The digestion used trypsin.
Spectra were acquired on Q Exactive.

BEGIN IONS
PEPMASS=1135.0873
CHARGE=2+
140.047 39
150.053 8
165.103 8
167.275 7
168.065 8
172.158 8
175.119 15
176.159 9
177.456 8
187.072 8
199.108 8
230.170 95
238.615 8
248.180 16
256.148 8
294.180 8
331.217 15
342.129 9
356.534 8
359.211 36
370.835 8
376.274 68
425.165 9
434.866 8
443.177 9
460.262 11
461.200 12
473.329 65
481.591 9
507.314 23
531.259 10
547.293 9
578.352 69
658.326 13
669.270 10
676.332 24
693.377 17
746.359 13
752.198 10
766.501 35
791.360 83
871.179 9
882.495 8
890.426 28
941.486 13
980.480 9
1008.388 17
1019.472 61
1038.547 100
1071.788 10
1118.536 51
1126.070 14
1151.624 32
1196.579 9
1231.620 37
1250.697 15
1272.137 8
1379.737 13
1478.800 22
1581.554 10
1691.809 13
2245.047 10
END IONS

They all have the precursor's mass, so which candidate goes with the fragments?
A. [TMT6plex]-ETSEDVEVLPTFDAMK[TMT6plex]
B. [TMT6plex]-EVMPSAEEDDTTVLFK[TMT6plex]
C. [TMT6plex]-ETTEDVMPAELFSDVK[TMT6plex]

Answer: A ([TMT6plex]-ETSEDVEVLPTFDAMK[TMT6plex]).

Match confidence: 99%
Peak annotations:
ion	m/z
internal DA	187.072
internal PT	199.108
cleaved tag	230.170
a1	331.217
b1	359.211
y1	376.274
b2	460.262
internal PTFD	461.200
y2	507.314
b3	547.293
y3	578.352
b4-H2O	658.326
b4	676.332
y4	693.377
b5	791.360
b6	890.426
y6	941.486
b7	1019.472
y7	1038.547
b8	1118.536
parent-H2O 2+	1126.070
y8	1151.624
b9	1231.620
y9	1250.697
y10	1379.737
y11	1478.800
b13	1691.809